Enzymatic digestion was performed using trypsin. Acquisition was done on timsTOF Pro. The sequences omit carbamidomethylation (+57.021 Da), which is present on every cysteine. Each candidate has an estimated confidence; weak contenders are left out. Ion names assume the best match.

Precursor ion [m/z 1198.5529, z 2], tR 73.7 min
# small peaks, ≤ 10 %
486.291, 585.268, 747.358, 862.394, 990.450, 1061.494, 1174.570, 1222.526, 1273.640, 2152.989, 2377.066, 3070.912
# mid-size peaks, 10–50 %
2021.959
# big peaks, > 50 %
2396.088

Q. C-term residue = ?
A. Lysine, K.

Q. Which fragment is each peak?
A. 486.291 [y4]; 747.358 [y6 +CT]; 862.394 [y7 +D]; 990.450 [y8 +Q]; 1061.494 [y9 +A]; 1174.570 [y10 +L]; 1273.640 [y11 +V]; 2021.959 [y17]; 2152.989 [y18 +M]; 585.268 [b5]; 1222.526 [b10]; 2396.088 [p]

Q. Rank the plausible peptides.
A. NEMPISCYQVLAQDCTPELK
Est. probability: 99%

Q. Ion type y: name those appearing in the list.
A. y4, y6, y7, y8, y9, y10, y11, y17 and y18.

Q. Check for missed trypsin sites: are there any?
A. None were missed.

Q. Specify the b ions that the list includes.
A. b5 and b10.